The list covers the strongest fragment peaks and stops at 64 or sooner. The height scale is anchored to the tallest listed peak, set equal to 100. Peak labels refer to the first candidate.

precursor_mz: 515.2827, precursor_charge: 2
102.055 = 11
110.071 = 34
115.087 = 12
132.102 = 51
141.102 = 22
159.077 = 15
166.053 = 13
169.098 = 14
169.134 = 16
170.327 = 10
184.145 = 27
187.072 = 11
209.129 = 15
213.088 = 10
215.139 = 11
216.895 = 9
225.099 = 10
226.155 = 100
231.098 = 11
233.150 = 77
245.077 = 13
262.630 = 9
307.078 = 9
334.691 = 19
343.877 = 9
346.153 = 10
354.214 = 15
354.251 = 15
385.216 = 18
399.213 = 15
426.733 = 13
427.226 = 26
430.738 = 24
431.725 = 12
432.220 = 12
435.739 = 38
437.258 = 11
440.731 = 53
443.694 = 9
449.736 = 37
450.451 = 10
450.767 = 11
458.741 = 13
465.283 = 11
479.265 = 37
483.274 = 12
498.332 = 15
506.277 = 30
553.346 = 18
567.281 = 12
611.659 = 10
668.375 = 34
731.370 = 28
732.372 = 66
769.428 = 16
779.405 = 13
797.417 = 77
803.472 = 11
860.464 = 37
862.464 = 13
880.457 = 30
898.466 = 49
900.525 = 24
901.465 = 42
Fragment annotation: 102.055 is immonium E | 132.102 is y1 | 159.077 is internal AD-CO | 187.072 is internal AD | 209.129 is b2-NH3 | 213.088 is internal ET-H2O | 215.139 is y2-H2O | 226.155 is b2 | 231.098 is internal ET | 233.150 is y2 | 245.077 is internal DE | 334.691 is b6++ | 354.214 is internal PKQ | 354.251 is b3 | 399.213 is b7++ | 440.731 is b8-H2O++ | 449.736 is b8++ | 465.283 is b4-NH3 | 506.277 is precursor-H2O++ | 553.346 is b5 | 668.375 is b6 | 779.405 is b7-H2O | 797.417 is b7 | 880.457 is b8-H2O | 898.466 is b8 | 901.465 is y8
Proposed peptides: {"KPKQADETL": 0.99}
PTMs: none; Theoretical neutral mass: 1028.5502 Da; Mass error: +0.6 ppm; Explained intensity: 54%; Observed mass: 1028.551 Da; Order taken from the database: Q4-A5

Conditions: In terms of species, the sample is from Homo sapiens. Conditions of this sample: clinical group: metastatic ovarian cancer; extract: HLA class I immunopeptidome. No protease was used to prepare these peptides. Acquisition: HCD on Orbitrap Eclipse.